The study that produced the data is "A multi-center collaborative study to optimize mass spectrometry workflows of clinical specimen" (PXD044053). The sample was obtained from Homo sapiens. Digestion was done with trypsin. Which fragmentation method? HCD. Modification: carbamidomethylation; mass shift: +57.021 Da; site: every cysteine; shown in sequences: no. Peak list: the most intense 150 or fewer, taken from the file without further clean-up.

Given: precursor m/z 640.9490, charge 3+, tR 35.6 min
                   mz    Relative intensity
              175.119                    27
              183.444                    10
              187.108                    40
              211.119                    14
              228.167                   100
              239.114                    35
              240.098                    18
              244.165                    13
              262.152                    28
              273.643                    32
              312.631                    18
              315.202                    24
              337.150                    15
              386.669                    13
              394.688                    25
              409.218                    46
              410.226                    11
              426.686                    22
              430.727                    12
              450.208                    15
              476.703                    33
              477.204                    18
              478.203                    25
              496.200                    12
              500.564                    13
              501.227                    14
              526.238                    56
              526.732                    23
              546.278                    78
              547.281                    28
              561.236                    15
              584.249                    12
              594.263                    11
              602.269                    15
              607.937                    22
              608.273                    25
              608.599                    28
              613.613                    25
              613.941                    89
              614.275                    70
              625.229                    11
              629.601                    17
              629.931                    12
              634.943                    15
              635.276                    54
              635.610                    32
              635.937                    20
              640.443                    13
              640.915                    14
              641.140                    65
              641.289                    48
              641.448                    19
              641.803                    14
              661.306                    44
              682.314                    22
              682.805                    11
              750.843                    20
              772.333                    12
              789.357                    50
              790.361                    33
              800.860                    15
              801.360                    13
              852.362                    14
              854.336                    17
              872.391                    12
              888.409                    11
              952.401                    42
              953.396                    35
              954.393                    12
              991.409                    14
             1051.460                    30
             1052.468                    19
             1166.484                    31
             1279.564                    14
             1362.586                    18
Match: QQTHM(ox)LDVM(diox)QDHFSR
Certainty: 0.90
Modified residues: oxidation on M5 and dioxidation on M9
Calculated monoisotopic mass: 1919.8254 Da
Precursor mass error: -0.1 ppm
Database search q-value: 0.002
Protein's organism: Homo sapiens
Neutral mass: 1919.825 Da
Order taken from the database: Q1-M5
Matched peaks: y1 175.119, b2-H2O 239.114, b2-NH3 240.098, y2 262.152, y4++ 273.643, b5-H2O++ 312.631, y6-NH3++ 386.669, y3 409.218, b7-H2O++ 426.686, y7++ 476.703, y7++ isotope 477.204, b4-NH3 478.203, y8++ 526.238, y4 546.278, y4 isotope 547.281, b5-NH3 625.229, precursor-H2O+++ 634.943, precursor-NH3+++ 635.276, precursor-NH3+++ isotope 635.610, y5 661.306, y6-NH3 772.333, y6 789.357, y6 isotope 790.361, b7-H2O 852.362, y7 952.401, y8 1051.460, y8 isotope 1052.468, y9 1166.484, y10 1279.564